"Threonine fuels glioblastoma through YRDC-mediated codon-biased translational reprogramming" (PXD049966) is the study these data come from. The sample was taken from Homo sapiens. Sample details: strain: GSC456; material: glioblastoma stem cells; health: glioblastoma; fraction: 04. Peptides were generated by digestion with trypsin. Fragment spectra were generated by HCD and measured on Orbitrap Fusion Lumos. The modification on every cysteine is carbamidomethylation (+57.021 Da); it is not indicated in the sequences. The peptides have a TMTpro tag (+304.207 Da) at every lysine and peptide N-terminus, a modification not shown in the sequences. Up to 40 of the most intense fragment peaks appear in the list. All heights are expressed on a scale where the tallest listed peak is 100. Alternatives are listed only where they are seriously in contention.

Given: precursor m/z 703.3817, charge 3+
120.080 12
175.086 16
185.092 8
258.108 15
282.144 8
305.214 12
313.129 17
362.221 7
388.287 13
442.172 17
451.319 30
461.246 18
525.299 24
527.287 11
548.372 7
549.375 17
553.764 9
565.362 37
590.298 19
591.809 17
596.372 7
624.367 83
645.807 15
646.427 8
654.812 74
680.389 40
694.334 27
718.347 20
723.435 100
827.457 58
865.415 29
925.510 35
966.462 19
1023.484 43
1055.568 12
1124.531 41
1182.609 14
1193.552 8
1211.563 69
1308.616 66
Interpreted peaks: 451.319 [y1 +K], 565.362 [y2 +N], 680.389 [y3 +D], 827.457 [y4 +F], 1055.568 [y6 +EV], 525.299 [b2 +GY], 624.367 [b3 +V], 723.435 [b4 +V], 925.510 [b5 +W[Oxidation]], 1182.609 [b7 +QE], 596.372 [a3], 258.108 [int. QE], 120.080 [immonium F], 305.214 [intact tag]
Peptide call: GYVVW[Oxidation]QEVFDNK
Chance of being right: 90%
PTMs: oxidation on W5 | Molecular formula: C86[13C]14H148N18[15N]4O27 | Theoretical neutral mass: 2107.1235 Da | Precursor mass error: -0.1 ppm | Backbone bonds with an ion: 10 of 11 | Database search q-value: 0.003 | Protein match: Beta-hexosaminidase subunit alpha (HEXA, P06865) | Position in protein: 369-380 | Precursor neutral mass: 2107.123 Da | Stretches of unproven order: G1-Y2